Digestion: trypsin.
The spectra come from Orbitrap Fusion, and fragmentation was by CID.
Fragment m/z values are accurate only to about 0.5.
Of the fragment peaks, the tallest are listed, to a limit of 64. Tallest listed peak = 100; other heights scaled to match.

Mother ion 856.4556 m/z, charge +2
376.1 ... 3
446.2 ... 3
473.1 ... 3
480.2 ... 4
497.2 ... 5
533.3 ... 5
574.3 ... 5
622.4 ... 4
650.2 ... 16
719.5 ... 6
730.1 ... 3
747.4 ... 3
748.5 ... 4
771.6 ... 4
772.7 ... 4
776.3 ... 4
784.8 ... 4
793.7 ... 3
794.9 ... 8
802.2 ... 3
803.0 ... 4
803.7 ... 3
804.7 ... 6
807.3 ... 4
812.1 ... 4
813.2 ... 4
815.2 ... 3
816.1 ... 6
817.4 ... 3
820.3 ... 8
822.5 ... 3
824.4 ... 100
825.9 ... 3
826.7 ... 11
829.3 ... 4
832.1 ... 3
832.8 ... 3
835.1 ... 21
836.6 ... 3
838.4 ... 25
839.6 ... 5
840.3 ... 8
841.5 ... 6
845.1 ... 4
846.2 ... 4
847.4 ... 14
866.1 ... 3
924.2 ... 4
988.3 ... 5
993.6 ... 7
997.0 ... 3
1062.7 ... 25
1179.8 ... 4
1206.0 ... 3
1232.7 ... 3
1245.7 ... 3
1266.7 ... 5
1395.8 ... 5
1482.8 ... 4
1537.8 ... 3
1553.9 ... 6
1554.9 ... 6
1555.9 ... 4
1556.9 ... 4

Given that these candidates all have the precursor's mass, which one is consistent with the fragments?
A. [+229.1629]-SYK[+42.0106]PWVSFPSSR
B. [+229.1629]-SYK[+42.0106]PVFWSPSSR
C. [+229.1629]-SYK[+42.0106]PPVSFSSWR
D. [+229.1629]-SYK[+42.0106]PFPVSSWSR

Option B: [+229.1629]-SYK[+42.0106]PVFWSPSSR.

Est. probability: 0.99
Explained peaks: 446.2 y4, 533.3 y5, 1062.7 y9, 1232.7 y10, 1395.8 y11, 650.2 b3, 747.4 b4, 993.6 b6, 1179.8 b7, 1266.7 b8, 1537.8 b11, 622.4 a3, 847.4 p-H2O^2